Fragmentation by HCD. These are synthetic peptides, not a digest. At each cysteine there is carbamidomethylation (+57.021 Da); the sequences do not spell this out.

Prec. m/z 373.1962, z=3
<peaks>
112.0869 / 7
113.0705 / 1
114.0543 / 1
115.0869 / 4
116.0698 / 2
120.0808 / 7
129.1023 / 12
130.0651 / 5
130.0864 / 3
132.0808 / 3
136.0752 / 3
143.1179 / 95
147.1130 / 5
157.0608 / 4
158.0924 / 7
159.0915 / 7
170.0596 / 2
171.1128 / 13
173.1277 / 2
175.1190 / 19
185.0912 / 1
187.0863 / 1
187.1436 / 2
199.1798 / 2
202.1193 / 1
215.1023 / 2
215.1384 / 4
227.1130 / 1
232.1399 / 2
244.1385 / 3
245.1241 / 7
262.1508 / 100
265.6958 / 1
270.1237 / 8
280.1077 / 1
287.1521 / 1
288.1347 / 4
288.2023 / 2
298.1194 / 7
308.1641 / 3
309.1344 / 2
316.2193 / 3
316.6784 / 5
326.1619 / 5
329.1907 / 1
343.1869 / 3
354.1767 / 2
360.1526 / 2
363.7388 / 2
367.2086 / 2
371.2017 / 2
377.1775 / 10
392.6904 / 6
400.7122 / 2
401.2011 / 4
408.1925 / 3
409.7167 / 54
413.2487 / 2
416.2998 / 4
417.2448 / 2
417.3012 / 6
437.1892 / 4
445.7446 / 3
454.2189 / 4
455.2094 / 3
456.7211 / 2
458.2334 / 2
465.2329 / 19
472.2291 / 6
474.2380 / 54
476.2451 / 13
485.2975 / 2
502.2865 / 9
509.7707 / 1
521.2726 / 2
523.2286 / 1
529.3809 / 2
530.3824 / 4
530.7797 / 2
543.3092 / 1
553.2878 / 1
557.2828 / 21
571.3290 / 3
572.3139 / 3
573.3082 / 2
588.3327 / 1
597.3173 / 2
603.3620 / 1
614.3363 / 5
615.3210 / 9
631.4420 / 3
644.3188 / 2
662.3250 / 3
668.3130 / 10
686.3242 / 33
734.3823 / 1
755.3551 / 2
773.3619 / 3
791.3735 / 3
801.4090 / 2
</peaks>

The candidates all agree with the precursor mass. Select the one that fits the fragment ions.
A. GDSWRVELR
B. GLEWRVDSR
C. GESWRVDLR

B; GLEWRVDSR.

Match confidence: near certain
Fragment ions: y2 (262.1508); a2 (143.1179); y7^2 (474.2380); y6^2 (409.7167); WRVD internal (557.2828); y7-18^2 (465.2329); y1 (175.1190); b2 (171.1128); y4 (476.2451); y3 (377.1775); y5-17 (615.3210); Imm-W (159.0915); Imm-R-17 (112.0869); y2-17 (245.1241); y1-17 (158.0924); EWR internal (472.2291); y5-18 (614.3363); y5^2 (316.6784); y6-17^2 (401.2011); EWR-18 internal (454.2189); y5-17^2 (308.1641); WR internal (343.1869); y2-18 (244.1385); b6^2 (371.2017); y3-17 (360.1526); y4-18 (458.2334); y8^2 (530.7797); VD internal (215.1023); y6-18^2 (400.7122)